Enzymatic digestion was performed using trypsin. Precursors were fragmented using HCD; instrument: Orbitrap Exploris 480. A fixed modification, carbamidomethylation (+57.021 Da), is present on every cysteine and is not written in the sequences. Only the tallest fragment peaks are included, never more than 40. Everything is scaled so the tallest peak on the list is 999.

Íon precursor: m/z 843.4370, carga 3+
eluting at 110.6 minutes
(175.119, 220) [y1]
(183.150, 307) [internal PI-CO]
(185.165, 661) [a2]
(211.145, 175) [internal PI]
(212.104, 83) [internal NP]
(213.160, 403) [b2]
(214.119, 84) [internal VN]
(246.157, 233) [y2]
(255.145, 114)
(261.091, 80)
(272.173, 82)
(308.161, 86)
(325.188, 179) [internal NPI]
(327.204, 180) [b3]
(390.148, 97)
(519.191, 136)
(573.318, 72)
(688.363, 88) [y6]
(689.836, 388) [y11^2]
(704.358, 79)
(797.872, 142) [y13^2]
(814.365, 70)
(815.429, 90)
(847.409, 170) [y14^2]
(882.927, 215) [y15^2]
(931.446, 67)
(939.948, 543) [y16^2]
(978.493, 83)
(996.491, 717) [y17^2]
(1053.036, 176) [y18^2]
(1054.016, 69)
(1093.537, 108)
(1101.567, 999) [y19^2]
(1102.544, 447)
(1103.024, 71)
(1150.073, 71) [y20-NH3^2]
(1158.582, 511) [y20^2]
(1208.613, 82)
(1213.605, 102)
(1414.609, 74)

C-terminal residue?
Arginine, written R.

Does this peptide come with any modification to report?
No modifications to list.

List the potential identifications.
IVNPILNAVTDERFEEALEEAR (99%)

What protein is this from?
Amidase domain-containing protein (A0A8R2DJE9), residues 103 to 124; the same sequence is also encoded elsewhere (other genes: 2).

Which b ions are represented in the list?
b2 and b3.

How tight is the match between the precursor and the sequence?
The theoretical m/z is 843.4379, which gives an error of -1.1 ppm.

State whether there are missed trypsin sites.
Yes, 1; the enzyme did not cut after R13.